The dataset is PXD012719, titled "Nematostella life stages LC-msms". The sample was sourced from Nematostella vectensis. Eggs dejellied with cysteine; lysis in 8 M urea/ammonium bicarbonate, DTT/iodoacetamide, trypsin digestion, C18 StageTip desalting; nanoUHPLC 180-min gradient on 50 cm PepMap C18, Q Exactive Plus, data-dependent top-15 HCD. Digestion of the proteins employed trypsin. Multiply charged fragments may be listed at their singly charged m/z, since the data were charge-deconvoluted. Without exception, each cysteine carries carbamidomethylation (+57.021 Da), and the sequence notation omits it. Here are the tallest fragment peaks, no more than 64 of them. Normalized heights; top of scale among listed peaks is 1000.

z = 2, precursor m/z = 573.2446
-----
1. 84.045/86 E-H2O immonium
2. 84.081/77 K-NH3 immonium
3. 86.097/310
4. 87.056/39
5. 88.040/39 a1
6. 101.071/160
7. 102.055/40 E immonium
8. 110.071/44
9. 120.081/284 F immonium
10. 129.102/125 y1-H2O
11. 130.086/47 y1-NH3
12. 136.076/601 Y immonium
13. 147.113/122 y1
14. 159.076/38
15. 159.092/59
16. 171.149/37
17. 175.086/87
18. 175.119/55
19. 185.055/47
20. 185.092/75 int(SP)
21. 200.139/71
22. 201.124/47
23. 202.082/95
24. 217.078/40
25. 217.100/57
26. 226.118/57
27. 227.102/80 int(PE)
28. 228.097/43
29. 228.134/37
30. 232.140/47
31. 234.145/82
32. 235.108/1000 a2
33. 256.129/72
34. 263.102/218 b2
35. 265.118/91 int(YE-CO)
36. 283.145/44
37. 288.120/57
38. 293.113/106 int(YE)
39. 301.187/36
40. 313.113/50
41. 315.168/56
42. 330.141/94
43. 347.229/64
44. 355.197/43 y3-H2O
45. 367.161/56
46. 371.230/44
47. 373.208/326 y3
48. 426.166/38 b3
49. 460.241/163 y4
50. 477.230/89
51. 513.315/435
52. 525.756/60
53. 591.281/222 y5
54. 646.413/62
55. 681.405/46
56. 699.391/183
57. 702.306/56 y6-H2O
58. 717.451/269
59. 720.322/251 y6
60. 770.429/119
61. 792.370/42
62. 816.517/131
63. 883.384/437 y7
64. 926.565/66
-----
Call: DFYEMSPEK - 99%
Chemical formula: C51H72N10O18S
Theoretical neutral mass: 1144.4747 Da
Precursor mass error: -0.0 ppm
Share of listed intensity explained: 56%
Bonds covered: 6 of 8
Measured neutral mass: 1144.475 Da
Order taken from the database: D1-F2, P7-E8